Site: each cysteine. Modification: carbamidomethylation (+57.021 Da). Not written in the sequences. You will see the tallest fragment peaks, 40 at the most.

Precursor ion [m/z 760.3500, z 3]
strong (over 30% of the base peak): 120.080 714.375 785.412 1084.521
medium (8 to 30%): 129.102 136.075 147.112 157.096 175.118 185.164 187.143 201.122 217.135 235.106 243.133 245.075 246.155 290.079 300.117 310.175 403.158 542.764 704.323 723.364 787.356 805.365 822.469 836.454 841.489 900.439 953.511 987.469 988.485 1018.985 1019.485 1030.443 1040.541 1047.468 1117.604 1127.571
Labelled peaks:
y1 +R: 175.118
y2 +A: 246.155
y6: 714.375
y7 +A: 785.412
y8 +D: 900.439
y9 +S: 987.469
y10 +P: 1084.521
y10(2+): 542.764
b7: 704.323
b8 +T: 805.365
b10 +NQ: 1047.468
b8-H2O: 787.356
b10-NH3: 1030.443
SF internal: 235.106
LE internal: 243.133
PSD internal: 300.117
imm(F): 120.080
Best match: LPDGSSFTNQFPSDAPLEEAR isolated at M+1
Conf.: 0.60
Runners-up: LPDGSSFTN[+0.9840]QFPSDAPLEEAR 0.20; LPDGSSFTNQ[+0.9840]FPSDAPLEEAR 0.10
Species: Homo sapiens

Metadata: The sample was sourced from Homo sapiens. The sample: run type: fraction series; strain: HEK293; material: cells; dose: 1 mg peptide; fraction: 01. The sample was digested using trypsin. The spectra were recorded with HCD fragmentation.